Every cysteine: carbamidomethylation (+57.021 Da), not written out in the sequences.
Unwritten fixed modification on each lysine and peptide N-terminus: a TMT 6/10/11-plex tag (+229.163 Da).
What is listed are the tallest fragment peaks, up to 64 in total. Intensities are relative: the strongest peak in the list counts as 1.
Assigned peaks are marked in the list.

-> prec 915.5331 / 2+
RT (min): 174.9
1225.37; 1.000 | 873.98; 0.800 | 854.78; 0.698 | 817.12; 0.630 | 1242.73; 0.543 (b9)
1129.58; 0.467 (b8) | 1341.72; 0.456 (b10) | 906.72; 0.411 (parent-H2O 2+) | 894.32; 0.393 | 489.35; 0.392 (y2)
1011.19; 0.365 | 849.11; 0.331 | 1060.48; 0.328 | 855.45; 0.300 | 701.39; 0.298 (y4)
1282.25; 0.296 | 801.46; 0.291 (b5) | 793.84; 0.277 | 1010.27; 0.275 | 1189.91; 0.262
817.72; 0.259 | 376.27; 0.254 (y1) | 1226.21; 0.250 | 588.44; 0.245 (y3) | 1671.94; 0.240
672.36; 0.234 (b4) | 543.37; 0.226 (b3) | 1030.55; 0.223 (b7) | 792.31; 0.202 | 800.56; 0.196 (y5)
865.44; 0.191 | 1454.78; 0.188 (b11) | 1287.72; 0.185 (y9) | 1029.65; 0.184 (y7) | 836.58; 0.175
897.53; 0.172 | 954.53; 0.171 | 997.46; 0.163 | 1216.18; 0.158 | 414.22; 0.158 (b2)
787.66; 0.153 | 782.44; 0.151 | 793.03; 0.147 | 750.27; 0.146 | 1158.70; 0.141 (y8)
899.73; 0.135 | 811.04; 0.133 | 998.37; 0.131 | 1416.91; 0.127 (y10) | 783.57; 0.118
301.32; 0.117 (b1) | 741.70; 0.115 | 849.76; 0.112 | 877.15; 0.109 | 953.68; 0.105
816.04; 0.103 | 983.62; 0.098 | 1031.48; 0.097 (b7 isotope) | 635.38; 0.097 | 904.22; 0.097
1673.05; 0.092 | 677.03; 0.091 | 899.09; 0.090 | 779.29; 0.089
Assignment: ALEEEDNVLVLK
Confidence: 0.99
Molecular formula: C76[13C]8H142N16[15N]2O26
Theoretical neutral mass: 1829.0552 Da
Mass error: -1.9 ppm
Intensity explained: 35%
From protein: Protein disulfide-isomerase (P4hb, P04785)
Residues: 21-32
Species: Rattus norvegicus
Measured neutral mass: 1829.052 Da

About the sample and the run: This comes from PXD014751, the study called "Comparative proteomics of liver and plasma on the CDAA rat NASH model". Sample: Rattus norvegicus. Sample conditions: strain: Han Wistar (RjHan:WI); time: 12 weeks on diet; diet: CDAA and CSAA animals mixed in one TMT plex. Peptides were generated by digestion with trypsin. The peptide ions were fragmented by CID; the mass spectrometer was Orbitrap Fusion Lumos. Fragments were measured at unit resolution, so match them within 0.5 m/z.